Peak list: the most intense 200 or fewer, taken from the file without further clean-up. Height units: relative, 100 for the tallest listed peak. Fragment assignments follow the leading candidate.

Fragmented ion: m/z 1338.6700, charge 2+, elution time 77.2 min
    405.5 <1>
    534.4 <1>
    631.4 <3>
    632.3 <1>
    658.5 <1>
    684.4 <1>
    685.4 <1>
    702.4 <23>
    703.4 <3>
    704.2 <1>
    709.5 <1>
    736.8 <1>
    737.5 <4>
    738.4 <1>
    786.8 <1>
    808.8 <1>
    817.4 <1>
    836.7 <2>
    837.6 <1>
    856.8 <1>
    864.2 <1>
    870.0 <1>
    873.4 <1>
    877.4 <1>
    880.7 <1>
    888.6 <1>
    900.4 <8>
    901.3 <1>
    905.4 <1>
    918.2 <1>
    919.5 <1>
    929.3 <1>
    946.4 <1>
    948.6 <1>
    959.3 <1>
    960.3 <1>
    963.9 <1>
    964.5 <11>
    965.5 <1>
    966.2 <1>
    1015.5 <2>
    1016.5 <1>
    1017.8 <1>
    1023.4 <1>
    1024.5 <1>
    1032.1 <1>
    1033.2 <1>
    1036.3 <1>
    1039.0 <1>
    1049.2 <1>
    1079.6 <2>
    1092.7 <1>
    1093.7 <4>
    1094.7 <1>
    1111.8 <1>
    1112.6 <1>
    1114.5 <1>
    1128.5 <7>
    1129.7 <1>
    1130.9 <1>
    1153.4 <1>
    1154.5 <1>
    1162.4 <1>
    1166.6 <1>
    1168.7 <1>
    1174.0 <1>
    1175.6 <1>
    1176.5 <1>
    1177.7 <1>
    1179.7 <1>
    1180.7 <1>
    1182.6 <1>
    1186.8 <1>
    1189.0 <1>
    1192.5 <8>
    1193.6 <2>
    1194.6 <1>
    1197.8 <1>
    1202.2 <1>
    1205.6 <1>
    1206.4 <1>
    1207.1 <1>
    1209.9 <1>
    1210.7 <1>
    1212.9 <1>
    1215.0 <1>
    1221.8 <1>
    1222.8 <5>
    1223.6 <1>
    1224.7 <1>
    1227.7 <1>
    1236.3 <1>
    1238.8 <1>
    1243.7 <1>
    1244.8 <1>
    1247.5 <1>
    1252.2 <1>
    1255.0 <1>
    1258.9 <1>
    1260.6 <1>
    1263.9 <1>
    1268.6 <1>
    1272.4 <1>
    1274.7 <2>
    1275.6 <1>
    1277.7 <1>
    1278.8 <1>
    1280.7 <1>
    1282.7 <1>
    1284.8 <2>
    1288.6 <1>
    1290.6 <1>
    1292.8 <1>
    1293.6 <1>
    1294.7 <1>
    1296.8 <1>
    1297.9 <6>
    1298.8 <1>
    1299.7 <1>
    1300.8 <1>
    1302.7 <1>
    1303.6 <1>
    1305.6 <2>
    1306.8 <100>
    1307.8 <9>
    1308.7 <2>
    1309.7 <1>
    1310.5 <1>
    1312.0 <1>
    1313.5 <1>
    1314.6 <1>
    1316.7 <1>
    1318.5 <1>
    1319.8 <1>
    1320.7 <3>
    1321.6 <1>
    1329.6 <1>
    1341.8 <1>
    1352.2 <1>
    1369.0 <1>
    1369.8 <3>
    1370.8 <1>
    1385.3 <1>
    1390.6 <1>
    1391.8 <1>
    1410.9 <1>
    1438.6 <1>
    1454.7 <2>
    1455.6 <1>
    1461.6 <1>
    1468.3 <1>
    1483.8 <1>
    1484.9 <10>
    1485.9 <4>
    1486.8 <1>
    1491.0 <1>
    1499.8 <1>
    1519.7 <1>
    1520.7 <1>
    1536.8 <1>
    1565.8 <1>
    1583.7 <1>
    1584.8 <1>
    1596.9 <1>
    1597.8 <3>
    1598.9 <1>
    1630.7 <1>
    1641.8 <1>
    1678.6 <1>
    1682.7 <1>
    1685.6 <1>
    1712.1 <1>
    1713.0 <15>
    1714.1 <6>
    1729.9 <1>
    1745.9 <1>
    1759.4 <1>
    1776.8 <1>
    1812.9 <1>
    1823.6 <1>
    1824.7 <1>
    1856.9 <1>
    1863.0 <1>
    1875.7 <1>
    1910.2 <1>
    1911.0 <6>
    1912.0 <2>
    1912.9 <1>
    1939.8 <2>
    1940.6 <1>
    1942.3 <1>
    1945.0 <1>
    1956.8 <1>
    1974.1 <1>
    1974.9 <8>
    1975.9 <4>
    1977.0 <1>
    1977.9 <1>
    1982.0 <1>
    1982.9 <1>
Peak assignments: 631.4 (y_5), 702.4 (y_6 +A), 964.5 (y_8 +M(+15.99)D), 1192.5 (y_10 +ID), 737.5 (b_1 +(+304.21)-K(+304.21)), 836.7 (b_2 +V), 1093.7 (b_4 +QE), 1222.8 (b_5 +E), 1369.8 (b_6 +F), 1484.9 (b_7 +D), 1597.8 (b_8 +I), 1713.0 (b_9 +D), 1974.9 (b_11 +M(+15.99)D), 632.3 (y_5 13C), 703.4 (y_6 13C), 738.4 (b_1 13C), 837.6 (b_2 13C), 965.5 (y_8 13C), 1094.7 (b_4 13C), 1193.6 (y_10 13C), 1223.6 (b_5 13C), 1370.8 (b_6 13C), 1485.9 (b_7 13C), 1598.9 (b_8 13C), 1714.1 (b_9 13C), 1975.9 (b_11 13C)
Sequence: (+304.21)-K(+304.21)VQEEFDIDM(+15.99)DAPETER (firm)
Mods: a TMTpro tag on the N-terminus, a TMTpro tag on K1 and oxidation on M10 | Precursor mass error: +0.3 ppm | Bonds covered: 10 of 16 | Source protein: Calmodulin regulator protein PCP4 (Pcp4, P63055) | Species: Rattus norvegicus | Residues the ladder does not order: Q3-E4, M10-D11, P13-R17

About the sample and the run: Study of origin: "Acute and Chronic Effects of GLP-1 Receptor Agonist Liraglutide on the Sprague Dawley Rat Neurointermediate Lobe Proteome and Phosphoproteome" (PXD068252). Species sampled: Rattus norvegicus. Study of how the GLP-1 receptor agonist liraglutide changes the proteome and phosphoproteome of the rat neurointermediate lobe of the pituitary. Male and female rats received liraglutide or saline vehicle, either once (4 h) or daily for 14 days. Samples were TMT-labelled, pooled and fractionated. Recorded for this sample: material: neurointermediate lobe of pituitary; strain: Sprague Dawley; fraction: 12. Digestion was done with trypsin. Note that the data were acquired on Orbitrap Fusion Lumos with CID fragmentation. Low-resolution MS/MS; allow 0.5 m/z on fragment masses.